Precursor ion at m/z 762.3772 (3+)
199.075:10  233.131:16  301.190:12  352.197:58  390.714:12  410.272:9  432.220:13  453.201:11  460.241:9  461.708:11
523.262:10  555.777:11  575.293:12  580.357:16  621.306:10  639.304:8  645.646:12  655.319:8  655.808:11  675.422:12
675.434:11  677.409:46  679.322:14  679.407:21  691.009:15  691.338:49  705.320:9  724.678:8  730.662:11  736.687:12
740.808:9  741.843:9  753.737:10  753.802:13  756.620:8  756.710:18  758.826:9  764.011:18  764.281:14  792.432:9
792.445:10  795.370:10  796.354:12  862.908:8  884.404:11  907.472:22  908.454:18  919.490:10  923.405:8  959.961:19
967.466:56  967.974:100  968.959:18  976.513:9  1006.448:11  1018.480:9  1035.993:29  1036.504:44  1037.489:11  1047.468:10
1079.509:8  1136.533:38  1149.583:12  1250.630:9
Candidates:
1. TLHPLLEDGC[+57.0215]IEDDPAPHKK	0.99
PTMs: carbamidomethylation on C10 | Molecular formula: C99H157N27O33S | Theoretical neutral mass: 2284.1158 Da | Precursor error: -2.6 ppm | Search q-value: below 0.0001 | Protein: E3 ubiquitin-protein ligase RNF213 (RNF213, Q63HN8) | Protein positions: 2859-2878 | Organism: Homo sapiens | Observed mass: 2284.110 Da | Order taken from the database: T1-L2, P4-L6, E7-D8, A16-K20
What each peak is: 352.197 b3; 460.241 b8^2+; 575.293 y10^2+; 580.357 y5; 655.319 y11^2+; 675.422 b6; 677.409 y6; 756.710 p-NH3^3+; 792.432 y7; 907.472 y8; 919.490 b8; 967.466 y17^2+; 967.974 y17^2+ 13C; 976.513 b9; 1018.480 y9-H2O; 1035.993 y18^2+; 1036.504 y9; 1136.533 b10; 1149.583 y10

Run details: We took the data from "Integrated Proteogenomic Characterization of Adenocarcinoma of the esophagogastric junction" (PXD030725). The sample was prepared from Homo sapiens. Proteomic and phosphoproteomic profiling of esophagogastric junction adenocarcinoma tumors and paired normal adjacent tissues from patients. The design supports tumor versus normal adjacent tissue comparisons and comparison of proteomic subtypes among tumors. The proteins had been digested by trypsin. Instrument: autoflex.